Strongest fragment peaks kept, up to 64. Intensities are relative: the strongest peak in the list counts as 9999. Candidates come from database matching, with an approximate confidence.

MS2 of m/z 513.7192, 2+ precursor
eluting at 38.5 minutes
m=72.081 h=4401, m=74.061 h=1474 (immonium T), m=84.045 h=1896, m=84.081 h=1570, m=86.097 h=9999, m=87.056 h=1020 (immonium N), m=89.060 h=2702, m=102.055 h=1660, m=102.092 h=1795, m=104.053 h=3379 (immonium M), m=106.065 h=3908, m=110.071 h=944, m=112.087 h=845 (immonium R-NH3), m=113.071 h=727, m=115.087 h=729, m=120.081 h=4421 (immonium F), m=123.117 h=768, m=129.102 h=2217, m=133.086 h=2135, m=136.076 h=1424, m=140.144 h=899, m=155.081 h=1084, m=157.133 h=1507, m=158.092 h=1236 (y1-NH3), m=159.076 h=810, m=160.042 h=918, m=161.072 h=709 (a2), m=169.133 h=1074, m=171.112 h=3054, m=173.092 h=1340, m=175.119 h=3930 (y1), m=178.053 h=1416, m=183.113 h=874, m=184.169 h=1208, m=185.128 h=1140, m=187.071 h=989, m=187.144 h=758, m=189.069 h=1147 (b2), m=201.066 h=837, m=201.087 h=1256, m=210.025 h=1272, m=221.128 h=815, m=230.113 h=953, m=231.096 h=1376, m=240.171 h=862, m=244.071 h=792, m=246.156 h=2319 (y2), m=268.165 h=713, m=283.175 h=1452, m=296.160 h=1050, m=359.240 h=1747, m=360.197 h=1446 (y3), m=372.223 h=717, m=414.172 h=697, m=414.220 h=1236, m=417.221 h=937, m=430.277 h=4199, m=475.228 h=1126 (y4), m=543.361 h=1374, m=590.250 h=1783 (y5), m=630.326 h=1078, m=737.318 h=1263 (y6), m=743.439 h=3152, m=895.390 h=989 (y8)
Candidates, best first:
1. MGTFDDNAR | 99%
Modifications: none; Theoretical neutral mass: 1025.4236 Da; Share of listed intensity explained: 25%; Bonds covered: 8 of 8; From protein: Glutamine-dependent NAD(+) synthetase (nadE, I7GDU2); Position in protein: 286-294; Protein's organism: Mycolicibacterium smegmatis; Precursor neutral mass: 1025.424 Da

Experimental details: Sampled organism(s): Mycolicibacterium smegmatis MC2 155. Recorded for this sample: strain: MC2155; treatment: anti-FLAG co-immunoprecipitation. The proteins underwent trypsin digestion. MS instrument: Q Exactive.